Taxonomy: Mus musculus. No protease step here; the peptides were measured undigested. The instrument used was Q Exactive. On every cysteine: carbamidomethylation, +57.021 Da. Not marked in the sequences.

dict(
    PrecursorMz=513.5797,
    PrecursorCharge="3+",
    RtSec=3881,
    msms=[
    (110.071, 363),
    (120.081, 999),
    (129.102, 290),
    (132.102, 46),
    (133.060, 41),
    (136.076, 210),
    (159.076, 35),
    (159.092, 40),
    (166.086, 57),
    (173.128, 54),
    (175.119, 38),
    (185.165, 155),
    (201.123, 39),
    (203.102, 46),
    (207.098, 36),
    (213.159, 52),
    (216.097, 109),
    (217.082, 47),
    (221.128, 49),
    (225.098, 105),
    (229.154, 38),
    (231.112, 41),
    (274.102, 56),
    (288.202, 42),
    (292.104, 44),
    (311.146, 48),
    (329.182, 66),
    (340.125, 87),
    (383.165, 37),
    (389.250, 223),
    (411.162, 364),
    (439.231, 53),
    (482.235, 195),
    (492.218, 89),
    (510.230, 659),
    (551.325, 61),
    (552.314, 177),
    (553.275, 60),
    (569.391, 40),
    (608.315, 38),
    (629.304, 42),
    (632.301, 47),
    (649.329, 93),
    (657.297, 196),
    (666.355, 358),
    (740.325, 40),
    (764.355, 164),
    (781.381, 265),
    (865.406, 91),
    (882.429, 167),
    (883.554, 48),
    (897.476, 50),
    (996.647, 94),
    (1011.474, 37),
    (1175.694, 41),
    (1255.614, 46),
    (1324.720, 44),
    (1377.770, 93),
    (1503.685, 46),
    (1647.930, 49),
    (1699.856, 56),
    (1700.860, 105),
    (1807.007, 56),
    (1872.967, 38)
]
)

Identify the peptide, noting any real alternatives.
HSDAVFTDNYTRL (prob. 0.99)

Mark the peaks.
y1 = 132.102 | y2 = 288.202 | y3 = 389.250 | y4 = 552.314 | y5 = 666.355 | y6 = 781.381 | y7 = 882.429 | b2 = 225.098 | b3 = 340.125 | b4 = 411.162 | b5 = 510.230 | b6 = 657.297 | y5-NH3 = 649.329 | y6-NH3 = 764.355 | y7-NH3 = 865.406 | b5-H2O = 492.218 | a4 = 383.165 | a5 = 482.235 | a6 = 629.304 | internal-TD = 217.082 | internal-SDA = 274.102 | immonium H = 110.071 | immonium F = 120.081 | immonium Y = 136.076

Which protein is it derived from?
VIP peptides (Vip, P32648), residues 125 to 137.